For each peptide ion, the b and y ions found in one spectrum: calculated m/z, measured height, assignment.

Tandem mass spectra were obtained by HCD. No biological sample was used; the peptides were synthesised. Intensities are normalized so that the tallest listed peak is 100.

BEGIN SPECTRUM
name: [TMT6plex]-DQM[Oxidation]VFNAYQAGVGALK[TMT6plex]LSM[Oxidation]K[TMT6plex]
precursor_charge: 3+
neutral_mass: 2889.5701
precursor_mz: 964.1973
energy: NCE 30
#m/e	Abundance	label
345.197	100	b1
376.276	76	y1
473.256	37	b2
523.311	14	y2
540.846	22	y5(2+)
597.388	22	y6(2+)
610.343	37	y3
620.291	24	b3
632.907	14	y7(2+)
661.418	60	y8(2+)
710.952	15	y9(2+)
719.360	44	b4
723.427	37	y4
739.462	36	y10(2+)
774.981	29	y11(2+)
839.010	22	y12(2+)
866.428	33	b5
920.542	19	y13(2+)
956.061	30	y14(2+)
1013.082	18	y15(2+)
1051.508	55	b7
1080.685	19	y5
1084.582	29	b16(2+)
1086.616	25	y16(2+)
1136.150	8	y17(2+)
1141.124	22	b17(2+)
1184.640	9	b18(2+)
1193.769	9	y6
1214.571	24	b8
1258.158	7	b19(2+)
1321.828	28	y8
1477.918	11	y10
END SPECTRUM

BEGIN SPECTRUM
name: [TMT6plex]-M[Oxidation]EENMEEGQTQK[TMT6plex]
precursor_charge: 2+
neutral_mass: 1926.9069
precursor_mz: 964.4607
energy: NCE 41
#m/e	Abundance	label
376.276	100	y1
377.206	15	b1
504.334	51	y2
506.248	6	b2
605.382	61	y3
733.441	16	y4
749.334	8	b4
790.462	56	y5
919.505	30	y6
1048.547	24	y7
1179.588	9	y8
1293.631	13	y9
1422.673	6	y10
1551.716	6	y11
END SPECTRUM

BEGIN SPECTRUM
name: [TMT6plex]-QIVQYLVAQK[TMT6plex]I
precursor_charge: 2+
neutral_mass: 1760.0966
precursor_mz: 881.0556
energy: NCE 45
#m/e	Abundance	label
358.229	100	b1
471.313	47	b2
489.360	12	y2
570.381	26	b3
617.418	7	y3
688.456	11	y4
698.440	29	b4
787.524	5	y5
861.503	13	b5
900.608	2	y6
974.587	7	b6
1063.671	1	y7
1073.656	3	b7
END SPECTRUM

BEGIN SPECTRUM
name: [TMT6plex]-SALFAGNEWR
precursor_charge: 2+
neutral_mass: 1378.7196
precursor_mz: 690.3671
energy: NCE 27
#m/e	Abundance	label
175.119	27	y1
317.202	19	b1
361.198	100	y2
388.239	22	b2
490.241	3	y3
501.323	31	b3
604.284	1	y4
648.392	29	b4
661.305	10	y5
719.429	21	b5
732.342	15	y6
776.450	11	b6
879.411	27	y7
890.493	18	b7
992.495	18	y8
1019.536	90	b8
1063.532	18	y9
1205.615	12	b9
END SPECTRUM

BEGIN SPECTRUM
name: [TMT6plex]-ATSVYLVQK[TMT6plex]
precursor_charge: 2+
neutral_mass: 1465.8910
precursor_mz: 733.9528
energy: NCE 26
#m/e	Abundance	label
301.207	70	b1
376.276	78	y1
402.255	45	b2
489.287	43	b3
504.334	100	y2
588.355	86	b4
603.403	74	y3
716.487	58	y4
751.419	68	b5
864.503	71	b6
879.550	82	y5
963.571	65	b7
978.619	19	y6
1065.651	30	y7
1091.630	26	b8
1166.698	44	y8
END SPECTRUM

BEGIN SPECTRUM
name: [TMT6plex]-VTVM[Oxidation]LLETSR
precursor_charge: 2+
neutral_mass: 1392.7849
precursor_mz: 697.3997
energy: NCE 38
#m/e	Abundance	label
175.119	95	y1
262.151	17	y2
329.239	100	b1
363.199	62	y3
430.286	60	b2
492.241	8	y4
529.355	40	b3
676.390	28	b4
718.409	24	y6
789.474	24	b5
865.445	3	y7
902.558	7	b6
964.513	2	y8
1031.601	5	b7
1065.561	7	y9
1132.649	3	b8
END SPECTRUM

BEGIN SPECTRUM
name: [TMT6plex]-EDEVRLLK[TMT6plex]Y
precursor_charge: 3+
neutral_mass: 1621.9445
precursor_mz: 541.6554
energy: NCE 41
#m/e	Abundance	label
182.081	5	y1
359.213	13	b1
429.730	18	b5(2+)
461.308	3	y5(2+)
474.240	86	b2
486.272	5	b6(2+)
510.842	50	y6(2+)
539.339	52	y2
542.814	5	b7(2+)
603.282	100	b3
632.877	13	y8(2+)
652.423	51	y3
702.351	21	b4
765.507	38	y4
1084.620	5	b7
END SPECTRUM

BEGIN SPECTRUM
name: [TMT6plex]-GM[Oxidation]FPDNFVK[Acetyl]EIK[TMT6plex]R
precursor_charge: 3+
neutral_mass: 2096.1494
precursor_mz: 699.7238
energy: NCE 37
#m/e	Abundance	label
175.119	39	y1
266.692	4	y2(2+)
287.192	16	b1
323.234	24	y3(2+)
387.755	3	y4(2+)
434.227	9	b2
472.808	8	y5(2+)
522.342	10	y6(2+)
532.377	5	y2
581.295	16	b3
595.877	11	y7(2+)
645.461	6	y3
652.898	100	y8(2+)
710.411	9	y9(2+)
758.938	57	y10(2+)
774.503	12	y4
793.375	7	b5
832.472	21	y11(2+)
907.418	7	b6
944.609	16	y5
1043.677	9	y6
1054.487	5	b7
1153.555	2	b8
1304.789	3	y8
1516.869	6	y10
END SPECTRUM

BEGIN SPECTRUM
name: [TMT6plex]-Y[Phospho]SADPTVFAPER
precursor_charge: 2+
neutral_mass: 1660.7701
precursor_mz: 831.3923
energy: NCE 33
#m/e	Abundance	label
175.119	17	y1
401.214	15	y3
472.251	9	y4
473.200	9	b1
560.232	3	b2
619.320	8	y5
631.269	5	b3
718.388	2	y6
746.296	100	b4
916.489	77	y8
944.396	2	b6
1031.516	2	y9
1043.465	2	b7
1102.553	1	y10
1189.585	2	y11
1190.533	4	b8
1261.570	3	b9
1487.666	1	b11
END SPECTRUM

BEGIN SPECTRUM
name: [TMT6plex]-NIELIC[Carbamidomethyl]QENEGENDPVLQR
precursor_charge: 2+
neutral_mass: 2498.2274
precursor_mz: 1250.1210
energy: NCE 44
#m/e	Abundance	label
175.119	26	y1
303.178	7	y2
344.213	73	b1
416.262	5	y3
457.297	28	b2
515.330	2	y4
586.340	78	b3
612.383	100	y5
699.424	31	b4
812.508	11	b5
841.453	1	y7
972.539	3	b6
1027.517	2	y9
1270.602	1	y11
END SPECTRUM

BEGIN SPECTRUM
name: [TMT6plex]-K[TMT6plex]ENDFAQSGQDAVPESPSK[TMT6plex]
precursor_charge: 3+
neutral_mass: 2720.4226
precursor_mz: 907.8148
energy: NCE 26
#m/e	Abundance	label
280.684	2	y3(2+)
324.200	2	y4(2+)
358.739	2	b2(2+)
376.276	6	y1
437.248	7	y6(2+)
463.308	4	y2
473.274	22	b4(2+)
546.808	7	b5(2+)
560.361	30	y3
582.327	9	b6(2+)
587.428	3	b1
646.356	20	b7(2+)
647.393	28	y4
689.872	10	b8(2+)
718.383	9	b9(2+)
776.435	7	y5
782.412	11	b10(2+)
839.925	78	b11(2+)
873.488	100	y6
875.444	46	b12(2+)
924.978	15	b13(2+)
945.541	11	b4
972.556	6	y7
1043.593	4	y8
1092.609	6	b5
1158.620	3	y9
1163.646	7	b6
1291.705	6	b7
1378.737	2	b8
1435.758	2	b9
1678.844	3	b11
1749.881	3	b12
1848.949	3	b13
END SPECTRUM

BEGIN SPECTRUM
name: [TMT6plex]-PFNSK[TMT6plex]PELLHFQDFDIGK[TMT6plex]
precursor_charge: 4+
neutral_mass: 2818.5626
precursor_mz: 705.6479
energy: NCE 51
#m/e	Abundance	label
327.223	2	b1
376.276	24	y1
433.297	66	y2
474.291	16	b2
516.816	52	b5(2+)
541.320	1	b10(3+)
546.381	28	y3
565.342	4	b6(2+)
588.334	16	b3
629.863	100	b7(2+)
661.408	10	y4
675.366	10	b4
686.405	27	b8(2+)
742.948	6	b9(2+)
808.477	6	y5
923.504	3	y6
1032.624	2	b5
1198.631	1	y8
1258.720	2	b7
END SPECTRUM